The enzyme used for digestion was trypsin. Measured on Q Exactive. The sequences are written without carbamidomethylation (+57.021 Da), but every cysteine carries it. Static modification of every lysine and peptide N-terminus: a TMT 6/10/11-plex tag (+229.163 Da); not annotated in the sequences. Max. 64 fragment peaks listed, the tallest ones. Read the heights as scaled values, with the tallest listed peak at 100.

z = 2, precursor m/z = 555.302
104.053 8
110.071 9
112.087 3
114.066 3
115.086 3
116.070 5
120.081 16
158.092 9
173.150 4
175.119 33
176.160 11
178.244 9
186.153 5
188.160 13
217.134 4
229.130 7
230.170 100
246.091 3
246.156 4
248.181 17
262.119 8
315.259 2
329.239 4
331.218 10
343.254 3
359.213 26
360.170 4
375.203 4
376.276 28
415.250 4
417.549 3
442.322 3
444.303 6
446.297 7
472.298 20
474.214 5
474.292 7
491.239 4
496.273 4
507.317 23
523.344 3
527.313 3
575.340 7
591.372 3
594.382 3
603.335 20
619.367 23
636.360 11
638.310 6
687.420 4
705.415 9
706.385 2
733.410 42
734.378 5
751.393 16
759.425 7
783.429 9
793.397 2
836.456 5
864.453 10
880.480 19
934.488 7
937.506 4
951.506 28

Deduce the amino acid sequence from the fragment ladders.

The precursor at m/z 555.302 with charge 2+ has a neutral mass of 1108.589 Da.

y series, C-terminal residue first, counted from water plus a proton (19.018):
y1 175.119: +156.101 = R
y2 246.156: +71.037 = A
y4 491.239: +245.083 = possibly M + N
y5 638.310: +147.071 = F
y6 751.393: +113.083 = L/I
How far from the last y ion to MH+? 358.20 = E with the terminal +229.16

b ladder as read from the N-terminus, with a proton (1.007) as the base:
b1 359.213: +358.206 = E with the terminal +229.16
b2 472.298: +113.085 = L/I
b3 619.367: +147.069 = F
b4 733.410: +114.043 = N
b5 864.453: +131.043 = M
What is left from the last b ion to MH+ less water: 227.13 = possibly A + R, or L/I + N, or Q + V

Matched to EIFNMAR, 1108.590 Da calc. The steps do not tell L from I, so the letters chosen there are not shown by the ladders.

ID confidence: 99%
Ion assignments:
m/z 230.17: cleaved tag
m/z 733.41: b4
m/z 175.12: y1
m/z 359.21: b1
m/z 619.37: b3
m/z 472.30: b2
m/z 751.39: y6
m/z 120.08: immonium F
m/z 331.22: a1
m/z 864.45: b5
m/z 705.42: a4
m/z 158.09: y1-NH3
m/z 104.05: immonium M
m/z 229.13: y2-NH3
m/z 638.31: y5
m/z 444.30: a2
m/z 474.21: y4-NH3
m/z 836.46: a5
m/z 491.24: y4
m/z 360.17: y3-NH3
m/z 246.16: y2
m/z 375.20: internal IFN
m/z 112.09: immonium R-NH3
m/z 591.37: a3